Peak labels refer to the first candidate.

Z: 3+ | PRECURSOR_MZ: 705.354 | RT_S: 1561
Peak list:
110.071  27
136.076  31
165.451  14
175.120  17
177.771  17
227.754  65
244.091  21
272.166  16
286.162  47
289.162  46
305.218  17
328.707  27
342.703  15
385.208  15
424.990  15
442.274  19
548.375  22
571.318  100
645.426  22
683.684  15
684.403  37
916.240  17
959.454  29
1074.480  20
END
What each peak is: 175.120 (y1), 289.162 (y2), 959.454 (y8), 1074.480 (y9), 442.274 (b1), 571.318 (b2), 286.162 (b2^2), 684.403 (b3), 342.703 (b3^2), 244.091 (internal NE), 110.071 (imm. H)
Rank 1: [TMTpro]-HEIINEDQENAIDNR 0.99
Calculated mass: 2113.0361 Da
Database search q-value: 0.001
Protein match: DEP domain-containing protein 1A (DEPDC1, Q5TB30)
Location: 165-179
Observed mass: 2113.040 Da

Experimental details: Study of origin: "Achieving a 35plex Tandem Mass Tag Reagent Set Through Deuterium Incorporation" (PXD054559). Material from Homo sapiens was analysed. Conditions of this sample: material: cells. Cleaved with trypsin. Which fragmentation method? HCD.